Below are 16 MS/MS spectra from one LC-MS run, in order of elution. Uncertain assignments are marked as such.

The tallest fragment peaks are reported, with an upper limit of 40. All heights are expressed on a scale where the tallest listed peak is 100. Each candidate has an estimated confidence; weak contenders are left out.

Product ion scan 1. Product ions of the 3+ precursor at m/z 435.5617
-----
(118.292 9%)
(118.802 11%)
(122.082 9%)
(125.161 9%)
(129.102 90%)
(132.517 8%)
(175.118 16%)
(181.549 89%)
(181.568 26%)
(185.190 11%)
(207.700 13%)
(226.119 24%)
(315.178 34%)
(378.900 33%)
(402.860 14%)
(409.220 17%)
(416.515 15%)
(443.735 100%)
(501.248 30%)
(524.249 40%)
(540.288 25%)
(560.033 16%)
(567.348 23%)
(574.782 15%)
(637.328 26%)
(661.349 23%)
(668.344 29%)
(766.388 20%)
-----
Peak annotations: 175.118 y1 +R, 409.220 y3 +YA, 524.249 y4 +D, 637.328 y5 +I, 574.782 y10^2, 315.178 b3 +RGT, 540.288 b5 +PQ, 668.344 b6 +Q
Match: RGTPQQIDYAR
Estimated confidence: secure, 99%
Elemental formula: C55H89N19O18
Error: -0.0 ppm
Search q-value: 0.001
Observed mass: 1303.663 Da

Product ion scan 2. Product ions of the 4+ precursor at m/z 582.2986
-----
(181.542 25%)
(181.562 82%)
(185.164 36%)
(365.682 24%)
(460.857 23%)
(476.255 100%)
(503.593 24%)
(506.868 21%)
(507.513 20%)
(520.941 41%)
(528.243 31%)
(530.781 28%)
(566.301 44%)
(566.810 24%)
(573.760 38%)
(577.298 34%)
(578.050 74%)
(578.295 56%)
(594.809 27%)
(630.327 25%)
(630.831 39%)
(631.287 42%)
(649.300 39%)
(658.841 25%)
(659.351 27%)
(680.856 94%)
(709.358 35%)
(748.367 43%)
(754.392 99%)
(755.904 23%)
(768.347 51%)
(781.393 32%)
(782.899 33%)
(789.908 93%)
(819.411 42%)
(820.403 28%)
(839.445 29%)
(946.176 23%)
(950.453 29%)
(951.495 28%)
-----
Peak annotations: 566.301 y11^2, 630.327 y12^2 +Q, 680.856 y13^2 +T, 754.392 y14^2 +F, 789.908 y15^2 +A, 839.445 y16^2 +V, 649.300 b5, 748.367 b6 +V, 819.411 b7 +A, 781.393 y15-17^2, 631.287 b5-18, 365.682 b6-18^2, 578.050 parent-17^4, 476.255 FTQV internal, 578.295 parent-17^4+i
Match: K[+57.0215]TC[+57.0215]TTVAFTQVNSEDKGALAK
Estimated confidence: outside chance, 25%
Also possible: [+57.0215]-KTC[+57.0215]TTVAFTQVNSEDKGALAK [outside chance, 10%]
Localization is not certain.
Observed mass: 2325.165 Da

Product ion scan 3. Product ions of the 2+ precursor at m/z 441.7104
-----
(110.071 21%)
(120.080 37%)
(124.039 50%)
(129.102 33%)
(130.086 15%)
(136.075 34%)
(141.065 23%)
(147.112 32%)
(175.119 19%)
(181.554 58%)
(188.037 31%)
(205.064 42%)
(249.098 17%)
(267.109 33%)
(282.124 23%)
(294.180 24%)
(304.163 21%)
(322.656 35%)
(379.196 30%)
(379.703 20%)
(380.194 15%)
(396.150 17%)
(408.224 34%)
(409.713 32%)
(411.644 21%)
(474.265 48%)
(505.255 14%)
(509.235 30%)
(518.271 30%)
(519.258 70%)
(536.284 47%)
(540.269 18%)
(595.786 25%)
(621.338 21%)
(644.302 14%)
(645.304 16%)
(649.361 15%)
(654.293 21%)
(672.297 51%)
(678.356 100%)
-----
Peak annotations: 175.119 y1 +R, 304.163 y2 +E, 474.265 y4 +GL, 621.338 y5 +F, 678.356 y6 +G, 205.064 b2 +GM[+15.9949], 141.065 b2-64, 644.302 b7-64, 409.713 parent-64^2, 120.080 immonium F
Match: GM[+15.9949]GFGLER
Estimated confidence: secure, 99%
Elemental formula: C37H59N11O12S
Error: -0.3 ppm
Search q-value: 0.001
Observed mass: 881.406 Da

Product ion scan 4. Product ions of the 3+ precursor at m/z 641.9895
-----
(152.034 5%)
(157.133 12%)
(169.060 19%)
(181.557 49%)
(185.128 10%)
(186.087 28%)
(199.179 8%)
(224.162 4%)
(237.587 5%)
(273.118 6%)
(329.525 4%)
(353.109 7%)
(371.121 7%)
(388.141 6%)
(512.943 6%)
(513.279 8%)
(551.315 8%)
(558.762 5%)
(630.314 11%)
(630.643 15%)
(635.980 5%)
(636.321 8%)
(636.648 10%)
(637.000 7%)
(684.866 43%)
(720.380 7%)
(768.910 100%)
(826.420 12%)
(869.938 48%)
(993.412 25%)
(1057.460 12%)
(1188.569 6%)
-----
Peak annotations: 551.315 y4, 684.866 y11^2, 720.380 y12^2 +A, 768.910 y13^2 +P, 826.420 y14^2 +D, 869.938 y15^2 +S, 186.087 b2 +GQ, 273.118 b3 +S, 388.141 b4 +D, 169.060 b2-17, 371.121 b4-17, 635.980 parent-18^3
Match: GQSDPAPLQHQVDIYQK
Estimated confidence: probable, 90%
Elemental formula: C84H130N24O28
Error: -1.0 ppm
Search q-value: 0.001
Observed mass: 1922.947 Da

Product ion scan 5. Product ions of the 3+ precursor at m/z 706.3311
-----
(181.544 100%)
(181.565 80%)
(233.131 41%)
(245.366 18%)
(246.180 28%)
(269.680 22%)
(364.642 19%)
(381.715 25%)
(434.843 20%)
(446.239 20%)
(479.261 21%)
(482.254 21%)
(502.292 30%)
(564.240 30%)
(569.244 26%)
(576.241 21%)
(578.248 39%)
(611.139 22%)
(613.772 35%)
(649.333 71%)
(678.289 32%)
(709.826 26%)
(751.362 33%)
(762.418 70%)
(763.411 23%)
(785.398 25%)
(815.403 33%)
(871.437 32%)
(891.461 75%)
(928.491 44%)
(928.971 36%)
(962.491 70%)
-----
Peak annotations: 246.180 y2 +VK, 502.292 y4 +QQ, 649.333 y5 +M[+15.9949], 762.418 y6 +L, 381.715 y6^2, 891.461 y7 +E, 446.239 y7^2, 962.491 y8 +A, 578.248 b12^2, 613.772 b13^2 +A, 678.289 b14^2 +E, 479.261 b5-17, 569.244 b12-18^2
Match: KNPGVGN[+0.9840]GDDEAAELM[+15.9949]QQVK
Estimated confidence: favoured, 65%
Also possible: KN[+0.9840]PGVGNGDDEAAELM[+15.9949]QQVK [outside chance, 20%]
Localization is not certain.
Observed mass: 2115.971 Da

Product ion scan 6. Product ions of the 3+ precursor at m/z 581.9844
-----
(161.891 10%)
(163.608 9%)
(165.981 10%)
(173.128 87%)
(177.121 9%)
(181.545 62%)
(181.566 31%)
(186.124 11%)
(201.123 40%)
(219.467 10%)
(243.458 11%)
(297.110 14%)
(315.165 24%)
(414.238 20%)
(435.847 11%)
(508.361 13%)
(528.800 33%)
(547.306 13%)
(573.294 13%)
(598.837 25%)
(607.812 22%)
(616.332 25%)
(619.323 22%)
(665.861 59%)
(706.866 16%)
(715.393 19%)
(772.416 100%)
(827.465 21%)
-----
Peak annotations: 827.465 y8, 616.332 y11^2 +QFE, 665.861 y12^2 +V, 715.393 y13^2 +V, 772.416 y14^2 +N, 201.123 b2 +TV, 315.165 b3 +N, 414.238 b4 +V, 186.124 y2-18, 607.812 y11-17^2, 706.866 y13-17^2, 173.128 a2
Match: TVNVVQFEPNK[+57.0215]GAVGK
Estimated confidence: outside chance, 35%
Observed mass: 1742.931 Da

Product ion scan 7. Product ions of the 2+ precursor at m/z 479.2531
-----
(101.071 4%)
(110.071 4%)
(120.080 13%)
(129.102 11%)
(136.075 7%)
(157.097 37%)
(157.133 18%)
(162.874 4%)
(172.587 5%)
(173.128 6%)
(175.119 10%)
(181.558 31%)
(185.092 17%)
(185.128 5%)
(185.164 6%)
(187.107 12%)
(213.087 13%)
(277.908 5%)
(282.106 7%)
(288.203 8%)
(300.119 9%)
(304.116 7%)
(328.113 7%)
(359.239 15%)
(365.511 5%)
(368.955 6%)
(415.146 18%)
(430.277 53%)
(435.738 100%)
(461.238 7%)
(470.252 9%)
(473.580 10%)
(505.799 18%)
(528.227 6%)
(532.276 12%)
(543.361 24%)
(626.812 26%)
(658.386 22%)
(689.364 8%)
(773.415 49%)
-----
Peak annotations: 175.119 y1 +R, 288.203 y2 +L, 359.239 y3 +A, 430.277 y4 +A, 543.361 y5 +L, 658.386 y6 +D, 773.415 y7 +D, 435.738 y8^2 +P, 185.092 b2 +SP, 300.119 b3 +D, 415.146 b4 +D, 528.227 b5 +L, 282.106 b3-18, 157.097 a2, 470.252 parent-18^2, 157.133 LA-28 internal, 185.128 LA internal, 213.087 PD internal, 328.113 PDD internal
Match: SPDDLAALR
Estimated confidence: secure, 99%
Elemental formula: C40H68N12O15
Error: -1.1 ppm
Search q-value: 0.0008
Observed mass: 956.492 Da

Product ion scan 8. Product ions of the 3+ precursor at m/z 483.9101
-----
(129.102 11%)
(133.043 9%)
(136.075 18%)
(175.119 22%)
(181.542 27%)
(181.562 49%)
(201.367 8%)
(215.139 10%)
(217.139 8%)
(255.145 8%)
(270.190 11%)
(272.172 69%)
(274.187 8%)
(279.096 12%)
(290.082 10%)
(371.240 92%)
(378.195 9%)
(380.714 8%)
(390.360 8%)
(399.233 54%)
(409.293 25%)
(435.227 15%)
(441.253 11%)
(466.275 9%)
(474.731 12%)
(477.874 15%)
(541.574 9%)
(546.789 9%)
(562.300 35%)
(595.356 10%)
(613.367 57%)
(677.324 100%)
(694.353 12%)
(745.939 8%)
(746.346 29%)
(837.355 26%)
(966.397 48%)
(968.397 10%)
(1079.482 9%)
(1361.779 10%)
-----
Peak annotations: 175.119 y1 +R, 272.172 y2 +P, 371.240 y3 +V, 613.367 y5 +EL, 270.190 b2 +RI, 399.233 b3 +E, 562.300 b4 +Y, 677.324 b5 +D, 837.355 b6 +C[+57.0215], 966.397 b7 +E, 1079.482 b8 +L, 255.145 y2-17, 595.356 y5-18, 378.195 y6-18^2, 279.096 YD internal, 290.082 C[+57.0215]E internal, 133.043 immonium C(cam), 136.075 immonium Y
Match: RIEYDC[+57.0215]ELVPR
Estimated confidence: secure, 99%
Elemental formula: C62H100N18O20S
Error: +0.2 ppm
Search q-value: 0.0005
Observed mass: 1448.708 Da

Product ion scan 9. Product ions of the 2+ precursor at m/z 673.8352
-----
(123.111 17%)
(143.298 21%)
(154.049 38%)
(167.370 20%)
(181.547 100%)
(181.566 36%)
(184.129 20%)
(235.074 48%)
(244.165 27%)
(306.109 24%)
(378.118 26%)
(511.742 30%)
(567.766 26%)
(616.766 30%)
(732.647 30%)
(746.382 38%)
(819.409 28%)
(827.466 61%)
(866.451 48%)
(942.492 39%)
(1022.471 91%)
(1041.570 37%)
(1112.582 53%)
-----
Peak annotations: 244.165 y2 +PK, 827.466 y8, 1041.570 y10 +DV, 1112.582 y11 +A, 235.074 b2 +SM[+15.9949], 306.109 b3 +A
Match: SM[+15.9949]ADVDLNVAAPK
Estimated confidence: favoured, 70%
Observed mass: 1345.656 Da

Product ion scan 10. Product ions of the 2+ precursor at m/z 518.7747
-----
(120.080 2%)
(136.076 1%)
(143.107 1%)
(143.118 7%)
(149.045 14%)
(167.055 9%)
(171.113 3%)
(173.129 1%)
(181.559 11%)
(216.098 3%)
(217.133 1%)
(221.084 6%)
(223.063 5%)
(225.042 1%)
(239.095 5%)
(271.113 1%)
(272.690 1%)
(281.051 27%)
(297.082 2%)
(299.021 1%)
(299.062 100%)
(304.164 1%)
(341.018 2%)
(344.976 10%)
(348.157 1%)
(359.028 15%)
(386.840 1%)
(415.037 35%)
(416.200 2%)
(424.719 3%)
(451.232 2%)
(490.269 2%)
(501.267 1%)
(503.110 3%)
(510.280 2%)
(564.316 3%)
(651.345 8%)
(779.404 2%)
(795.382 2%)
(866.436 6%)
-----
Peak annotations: 304.164 y2 +ER, 451.232 y3 +F, 564.316 y4 +L, 651.345 y5 +S, 779.404 y6 +Q, 866.436 y7 +S, 490.269 y8^2 +L, 171.113 b2 +GL, 424.719 y7-18^2, 143.118 a2, 120.080 immonium F
Match: GLSQSLFER
Estimated confidence: probable, 90%
Elemental formula: C45H73N13O15
Error: -0.1 ppm
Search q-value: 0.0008
Observed mass: 1035.535 Da

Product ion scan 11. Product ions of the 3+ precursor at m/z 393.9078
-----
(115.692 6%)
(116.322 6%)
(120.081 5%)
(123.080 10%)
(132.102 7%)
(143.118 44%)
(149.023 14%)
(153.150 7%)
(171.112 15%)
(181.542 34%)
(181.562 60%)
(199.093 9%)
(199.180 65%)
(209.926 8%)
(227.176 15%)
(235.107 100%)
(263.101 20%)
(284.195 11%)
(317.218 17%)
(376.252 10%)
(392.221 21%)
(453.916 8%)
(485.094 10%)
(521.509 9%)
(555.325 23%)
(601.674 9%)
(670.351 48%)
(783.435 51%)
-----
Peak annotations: 317.218 y2 +LK[+57.0215], 555.325 y4 +TH, 670.351 y5 +D, 783.435 y6 +L, 392.221 y6^2, 227.176 b2 +IL, 284.195 b3 +G, 199.180 a2
Match: ILGLLDTHLK[+57.0215]
Estimated confidence: uncertain, 45%
Also possible: ILGLLDTH[+57.0215]LK [outside chance, 20%]
Localization is not certain.
Observed mass: 1178.702 Da

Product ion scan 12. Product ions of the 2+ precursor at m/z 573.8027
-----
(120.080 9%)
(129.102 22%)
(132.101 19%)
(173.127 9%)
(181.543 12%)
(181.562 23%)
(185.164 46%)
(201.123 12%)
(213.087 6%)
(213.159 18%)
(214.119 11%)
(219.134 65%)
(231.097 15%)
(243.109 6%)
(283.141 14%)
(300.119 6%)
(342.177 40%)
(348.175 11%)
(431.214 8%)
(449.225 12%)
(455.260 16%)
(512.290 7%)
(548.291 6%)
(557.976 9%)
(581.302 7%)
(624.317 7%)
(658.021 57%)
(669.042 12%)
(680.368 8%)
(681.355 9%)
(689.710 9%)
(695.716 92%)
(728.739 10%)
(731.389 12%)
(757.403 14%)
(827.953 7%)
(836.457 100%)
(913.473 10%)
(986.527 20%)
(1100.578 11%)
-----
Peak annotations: 132.101 y1 +L, 219.134 y2 +S, 348.175 y3 +E, 449.225 y4 +T, 548.291 y5 +V, 214.119 b2 +VN, 342.177 b3 +Q, 455.260 b4 +I, 201.123 y2-18, 431.214 y4-18, 581.302 b6-18, 680.368 b7-18, 681.355 b7-17
Match: VNQIGSVTESL
Estimated confidence: uncertain, 50%
Also possible: VNQIGSVTESI [uncertain, 50%]
The I/L forms fit the peaks equally well.
Observed mass: 1145.591 Da

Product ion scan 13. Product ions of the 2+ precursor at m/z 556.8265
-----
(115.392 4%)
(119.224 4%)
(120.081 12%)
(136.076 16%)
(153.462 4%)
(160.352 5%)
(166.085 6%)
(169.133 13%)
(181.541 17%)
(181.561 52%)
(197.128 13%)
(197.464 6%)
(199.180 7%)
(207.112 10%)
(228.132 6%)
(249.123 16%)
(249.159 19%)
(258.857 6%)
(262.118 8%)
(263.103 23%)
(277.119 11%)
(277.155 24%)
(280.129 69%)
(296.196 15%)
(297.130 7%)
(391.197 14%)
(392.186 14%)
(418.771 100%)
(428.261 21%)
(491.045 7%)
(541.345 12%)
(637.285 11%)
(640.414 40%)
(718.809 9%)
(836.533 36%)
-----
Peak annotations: 428.261 y4, 541.345 y5 +I, 640.414 y6 +V, 836.533 y8 +PV, 418.771 y8^2, 277.119 b2 +FE, 249.123 a2, 296.196 PVV internal, 120.081 immonium F
Match: FEPVVIPVGR
Estimated confidence: probable, 85%
Elemental formula: C53H85N13O13
Error: -0.5 ppm
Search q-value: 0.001
Observed mass: 1111.638 Da

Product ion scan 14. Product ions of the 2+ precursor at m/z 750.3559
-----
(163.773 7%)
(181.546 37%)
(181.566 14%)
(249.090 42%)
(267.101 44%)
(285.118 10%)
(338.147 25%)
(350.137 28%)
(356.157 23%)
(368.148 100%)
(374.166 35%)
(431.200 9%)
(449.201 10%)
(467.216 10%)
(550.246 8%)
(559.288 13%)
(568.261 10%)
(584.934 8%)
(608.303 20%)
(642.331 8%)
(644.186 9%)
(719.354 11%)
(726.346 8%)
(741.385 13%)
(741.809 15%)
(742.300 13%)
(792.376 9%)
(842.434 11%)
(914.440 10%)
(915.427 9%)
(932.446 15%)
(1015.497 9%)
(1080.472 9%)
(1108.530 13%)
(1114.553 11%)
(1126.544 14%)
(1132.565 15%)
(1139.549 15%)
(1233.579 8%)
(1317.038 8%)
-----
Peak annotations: 267.101 y2 +M[+15.9949]T, 368.148 y3 +T, 467.216 y4 +V, 568.261 y5 +T, 1126.544 y10, 374.166 b5, 932.446 b10, 1132.565 b12 +TV, 249.090 y2-18, 350.137 y3-18, 449.201 y4-18, 1108.530 y10-18, 285.118 b4-18, 356.157 b5-18, 914.440 b10-18, 915.427 b10-17, 1114.553 b12-18, 559.288 PTFNV internal
Match: STGGAPTFNVTVTM[+15.9949]T
Estimated confidence: probable, 90%
Elemental formula: C63H102N16O24S
Error: -0.1 ppm
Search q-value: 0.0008
Observed mass: 1498.697 Da

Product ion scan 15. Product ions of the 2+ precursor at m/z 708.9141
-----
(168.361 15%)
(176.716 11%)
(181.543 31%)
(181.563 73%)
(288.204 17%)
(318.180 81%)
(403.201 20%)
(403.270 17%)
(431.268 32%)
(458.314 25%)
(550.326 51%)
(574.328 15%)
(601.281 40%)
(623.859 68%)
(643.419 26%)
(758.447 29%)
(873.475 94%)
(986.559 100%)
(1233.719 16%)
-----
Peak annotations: 288.204 y2 +LR, 458.314 y4 +GI, 643.419 y5 +K[+57.0215], 758.447 y6 +D, 873.475 y7 +D, 986.559 y8 +I, 550.326 y9^2 +I, 623.859 y10^2 +F, 318.180 b3 +GLF, 431.268 b4 +I, 403.270 a4
Match: GLFIIDDK[+57.0215]GILR
Estimated confidence: favoured, 75%
Observed mass: 1415.814 Da

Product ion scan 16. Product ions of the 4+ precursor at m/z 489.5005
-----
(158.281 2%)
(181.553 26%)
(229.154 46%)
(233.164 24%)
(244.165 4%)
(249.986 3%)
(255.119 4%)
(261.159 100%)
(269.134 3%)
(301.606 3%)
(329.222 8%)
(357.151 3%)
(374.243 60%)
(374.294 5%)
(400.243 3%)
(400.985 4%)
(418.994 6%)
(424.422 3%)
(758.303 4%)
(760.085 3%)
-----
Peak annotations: no assignments
Match: none found
Observed mass: 1953.973 Da

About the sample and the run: The sample was prepared from Mus musculus. Conditions of this sample: strain: immortalized bone-marrow-derived macrophages (iBMDM); material: cells; genotype: AOAH knockout; treatment: Pam3CSK4 priming then transfected Kdo2-lipid A (double stimulation); time: 6 h priming then 24 h transfection. enzyme=trypsin. Instrument used: LTQ Orbitrap Elite. Fragmentation used: HCD.